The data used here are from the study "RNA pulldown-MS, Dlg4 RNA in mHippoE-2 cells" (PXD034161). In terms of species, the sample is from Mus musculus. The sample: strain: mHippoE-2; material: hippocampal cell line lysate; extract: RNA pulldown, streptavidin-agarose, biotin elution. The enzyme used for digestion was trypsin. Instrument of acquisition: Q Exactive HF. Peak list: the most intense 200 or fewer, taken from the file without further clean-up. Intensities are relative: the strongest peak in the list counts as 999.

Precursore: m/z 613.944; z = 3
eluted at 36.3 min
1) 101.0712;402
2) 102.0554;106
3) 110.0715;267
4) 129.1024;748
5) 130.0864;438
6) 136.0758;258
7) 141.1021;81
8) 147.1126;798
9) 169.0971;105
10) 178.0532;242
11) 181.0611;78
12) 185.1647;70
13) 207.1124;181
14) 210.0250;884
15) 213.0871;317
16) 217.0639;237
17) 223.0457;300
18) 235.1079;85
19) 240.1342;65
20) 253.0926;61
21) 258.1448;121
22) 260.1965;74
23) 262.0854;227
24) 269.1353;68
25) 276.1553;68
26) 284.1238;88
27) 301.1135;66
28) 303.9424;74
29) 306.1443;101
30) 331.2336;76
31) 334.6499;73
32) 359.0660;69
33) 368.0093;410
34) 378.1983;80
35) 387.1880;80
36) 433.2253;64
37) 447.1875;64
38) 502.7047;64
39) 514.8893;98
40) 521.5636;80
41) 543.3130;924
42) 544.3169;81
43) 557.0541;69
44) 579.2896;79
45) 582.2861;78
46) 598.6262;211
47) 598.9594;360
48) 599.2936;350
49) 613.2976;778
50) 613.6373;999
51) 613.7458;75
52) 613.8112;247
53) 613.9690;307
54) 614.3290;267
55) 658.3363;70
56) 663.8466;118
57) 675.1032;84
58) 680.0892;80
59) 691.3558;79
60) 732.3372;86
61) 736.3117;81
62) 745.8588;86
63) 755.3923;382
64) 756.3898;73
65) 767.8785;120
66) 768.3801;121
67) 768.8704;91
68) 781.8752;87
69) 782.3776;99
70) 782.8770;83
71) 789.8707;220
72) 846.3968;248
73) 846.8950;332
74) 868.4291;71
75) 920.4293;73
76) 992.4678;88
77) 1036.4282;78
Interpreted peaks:
mz,ion
101.07,immonium Q
110.07,immonium H
129.10,y1-H2O+
130.09,y1-NH3+
147.11,y1+
260.20,y2+
262.09,b2+
284.12,int. PDA
331.23,y3+
378.20,y7++
433.23,y8-H2O++
543.31,y5+
544.32,y5+ iso1
658.34,y6+
755.39,y7+
756.39,y7+ iso1
789.87,y15++
846.90,y16++
Assignment: M(+15.99)NGALDHSDQPDPDAIK (confidence 0.99)
PTMs: oxidation on M1
Formula: C75H118N22O30S
Calculated mass: 1838.8105 Da
Share of listed intensity explained: 35%
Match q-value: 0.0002
From protein: CUGBP Elav-like family member 2 (Celf2, Q9Z0H4)
Position in protein: 25-41
Protein's organism: Mus musculus
Stretches of unproven order: G3-Q10, P13-D14